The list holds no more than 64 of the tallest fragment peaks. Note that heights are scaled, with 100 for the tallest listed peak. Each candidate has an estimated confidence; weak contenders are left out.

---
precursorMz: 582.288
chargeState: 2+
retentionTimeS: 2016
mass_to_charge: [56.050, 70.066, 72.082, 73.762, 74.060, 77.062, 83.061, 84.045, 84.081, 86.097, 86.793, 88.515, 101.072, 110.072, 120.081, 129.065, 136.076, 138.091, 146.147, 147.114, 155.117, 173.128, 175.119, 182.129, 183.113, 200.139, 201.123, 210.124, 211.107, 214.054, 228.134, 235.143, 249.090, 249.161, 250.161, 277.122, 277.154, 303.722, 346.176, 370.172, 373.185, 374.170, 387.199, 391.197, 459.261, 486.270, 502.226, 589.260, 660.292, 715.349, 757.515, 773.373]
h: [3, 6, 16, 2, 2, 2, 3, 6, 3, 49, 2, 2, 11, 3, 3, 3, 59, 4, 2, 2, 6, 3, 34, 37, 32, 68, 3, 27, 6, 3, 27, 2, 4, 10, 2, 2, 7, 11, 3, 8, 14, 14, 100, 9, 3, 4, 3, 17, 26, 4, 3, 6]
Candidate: QVYLASDPDR, high
PTMs: none | Matched intensity: 77% | Source protein: DNA topoisomerase 1 (topA, A0ABM9MSQ1) | Protein positions: 100-109 | Observed mass: 1162.561 Da | Residues the ladder does not order: Q1-V2, P8-D9
Fragment ions:
70.066: imm(P)
72.082: imm(V)
84.045: imm(Q-17)
86.097: imm(L/I)
101.072: a1
136.076: imm(Y)
175.119: y1
200.139: a2
210.124: b2-18
211.107: b2-17
228.134: b2
249.161: internal YL-28
277.154: internal YL
370.172: y3-17
373.185: b3-18
374.170: b3-17
387.199: y3
391.197: b3
486.270: b4-18
502.226: y4
589.260: y5
660.292: y6
773.373: y7

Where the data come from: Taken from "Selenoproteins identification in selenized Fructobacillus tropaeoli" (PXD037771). The sample under study is from Fructobacillus tropaeoli. Conditions of this sample: strain: CRL 2034; material: cell-free extract; medium: MRSf; time: 24 h growth; extract: size-exclusion chromatography selenium peak fraction, trypsin digest. Cleaved with trypsin. The measurements used Q Exactive HF as the mass spectrometer and HCD for fragmentation.